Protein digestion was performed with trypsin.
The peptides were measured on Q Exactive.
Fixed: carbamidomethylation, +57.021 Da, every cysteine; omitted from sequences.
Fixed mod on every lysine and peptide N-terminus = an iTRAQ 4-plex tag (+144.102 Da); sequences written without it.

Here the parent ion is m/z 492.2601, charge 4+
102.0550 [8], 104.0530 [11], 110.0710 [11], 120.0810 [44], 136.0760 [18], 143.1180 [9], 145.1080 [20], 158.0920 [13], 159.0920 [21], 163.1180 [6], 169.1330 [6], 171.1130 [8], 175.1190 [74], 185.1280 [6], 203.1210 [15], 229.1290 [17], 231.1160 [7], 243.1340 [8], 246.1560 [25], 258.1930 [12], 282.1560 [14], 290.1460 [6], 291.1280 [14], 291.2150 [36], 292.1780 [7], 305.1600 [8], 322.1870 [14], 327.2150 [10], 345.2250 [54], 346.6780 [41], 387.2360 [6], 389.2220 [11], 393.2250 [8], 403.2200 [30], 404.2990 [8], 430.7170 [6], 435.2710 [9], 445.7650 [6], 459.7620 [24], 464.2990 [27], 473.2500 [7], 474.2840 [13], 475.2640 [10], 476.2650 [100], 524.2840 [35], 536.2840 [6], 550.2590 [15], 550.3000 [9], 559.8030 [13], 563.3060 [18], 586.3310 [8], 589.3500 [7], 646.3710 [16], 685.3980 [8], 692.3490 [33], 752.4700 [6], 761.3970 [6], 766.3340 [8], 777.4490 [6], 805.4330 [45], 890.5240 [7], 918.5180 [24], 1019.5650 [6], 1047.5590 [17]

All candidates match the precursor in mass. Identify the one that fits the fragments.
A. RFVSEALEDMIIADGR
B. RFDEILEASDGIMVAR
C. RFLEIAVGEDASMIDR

B fits best.

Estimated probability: 99%
Peak assignments: imm(E) = 102.0550, imm(M) = 104.0530, imm(F) = 120.0810, internal GI-CO = 143.1180, whole tag = 145.1080, y1-NH3 = 158.0920, internal GI = 171.1130, y1 = 175.1190, internal MV-CO = 203.1210, y2-NH3 = 229.1290, internal MV = 231.1160, internal EI = 243.1340, y2 = 246.1560, b3^2 = 282.1560, y3-H2O = 327.2150, y3 = 345.2250, b4^2 = 346.6780, b5^2 = 403.2200, b6^2 = 459.7620, y4 = 476.2650, b7^2 = 524.2840, b8^2 = 559.8030, b3 = 563.3060, y5 = 589.3500, y6 = 646.3710, b4 = 692.3490, y7 = 761.3970, b5 = 805.4330, a6 = 890.5240, b6 = 918.5180, a7 = 1019.5650, b7 = 1047.5590